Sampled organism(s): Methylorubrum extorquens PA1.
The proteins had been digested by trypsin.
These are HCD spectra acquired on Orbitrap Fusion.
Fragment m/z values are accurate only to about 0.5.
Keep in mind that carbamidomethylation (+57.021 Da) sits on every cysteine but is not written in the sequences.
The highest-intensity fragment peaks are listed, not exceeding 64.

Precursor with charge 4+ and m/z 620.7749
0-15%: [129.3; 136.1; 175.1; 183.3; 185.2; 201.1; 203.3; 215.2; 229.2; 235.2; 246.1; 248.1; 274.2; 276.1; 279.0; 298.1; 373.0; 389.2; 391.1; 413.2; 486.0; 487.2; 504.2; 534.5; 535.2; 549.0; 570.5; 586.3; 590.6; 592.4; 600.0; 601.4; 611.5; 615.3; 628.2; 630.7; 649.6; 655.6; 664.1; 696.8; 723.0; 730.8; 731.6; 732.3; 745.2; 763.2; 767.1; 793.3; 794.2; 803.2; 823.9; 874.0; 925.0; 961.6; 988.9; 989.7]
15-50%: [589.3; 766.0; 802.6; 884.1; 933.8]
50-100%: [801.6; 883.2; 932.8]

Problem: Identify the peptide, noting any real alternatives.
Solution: LDDCIVYASGRPCPMCHAAMR (99%)

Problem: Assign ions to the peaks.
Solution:
mz,ion
175.1,y1
766.0,y13²⁺
801.6,y14²⁺
883.2,y15²⁺
932.8,y16²⁺
229.2,b2
504.2,b4
201.1,a2
589.3,a5 or y15³⁺
136.1,immonium Y

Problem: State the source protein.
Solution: Nucleoside deaminase (KEC54_17360, A0AAX3W9W5), residues 71 to 91 (other genes whose proteins hold it: 1).

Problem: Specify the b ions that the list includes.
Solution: b2 and b4.

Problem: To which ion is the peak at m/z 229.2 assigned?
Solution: m/z: 229.2 | Ion: b2 | Description: the first 2 residues (LD), charge 1+

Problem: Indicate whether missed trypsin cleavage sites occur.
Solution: None.